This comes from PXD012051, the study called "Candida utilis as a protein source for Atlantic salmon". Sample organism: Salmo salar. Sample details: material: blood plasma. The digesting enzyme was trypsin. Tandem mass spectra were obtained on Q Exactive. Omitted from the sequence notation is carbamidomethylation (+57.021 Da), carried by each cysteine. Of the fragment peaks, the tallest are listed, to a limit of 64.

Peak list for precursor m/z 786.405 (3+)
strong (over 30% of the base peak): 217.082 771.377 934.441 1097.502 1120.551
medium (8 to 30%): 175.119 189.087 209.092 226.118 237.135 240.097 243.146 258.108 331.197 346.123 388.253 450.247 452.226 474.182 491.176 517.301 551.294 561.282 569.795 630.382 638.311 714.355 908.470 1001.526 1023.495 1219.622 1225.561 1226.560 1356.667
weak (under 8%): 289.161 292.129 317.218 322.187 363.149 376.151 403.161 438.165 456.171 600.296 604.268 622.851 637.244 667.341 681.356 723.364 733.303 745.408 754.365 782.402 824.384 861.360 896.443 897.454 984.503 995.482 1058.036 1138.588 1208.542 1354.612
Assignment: NKNTLTTEVHVPDYDIEAGIK (very strong, 99%)
Modified residues: none | Chemical formula: C103H165N27O36 | Intensity explained: 40% | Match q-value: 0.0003 | Protein: Apolipoprotein B-100 (apoba, A0A1S3SQ44) | Location: 1038-1058 | Protein's organism: Salmo salar | Neutral mass: 2356.193 Da | Residues the ladder does not order: N1-K2, N3-V9, G19-K21
Assigned peaks: 317.218 is y3, 388.253 is y4, 517.301 is y5, 630.382 is y6, 745.408 is y7, 908.470 is y8, 1023.495 is y9, 1120.551 is y10, 1219.622 is y11, 1356.667 is y12, 1058.036 is y19^2+, 243.146 is b2, 1001.526 is b9, 1138.588 is b10, 569.795 is b10^2+, 226.118 is b2-NH3, 984.503 is b9-NH3, 561.282 is b10-NH3^2+, 240.097 is internal-EAG-H2O, 258.108 is internal-EAG, 376.151 is internal-PDY, 491.176 is internal-PDYD, 733.303 is internal-PDYDIE
Apparently also in the isolation window: SEEQYYGYTGAFR [z=2] - 175.119 is y1, 217.082 is b2, 322.187 is y2, 346.123 is b3, 450.247 is y4, 474.182 is b4, 551.294 is y5, 637.244 is b5, 714.355 is y6, 771.377 is y7, 934.441 is y8, 1097.502 is y9, 1225.561 is y10, 1354.612 is y11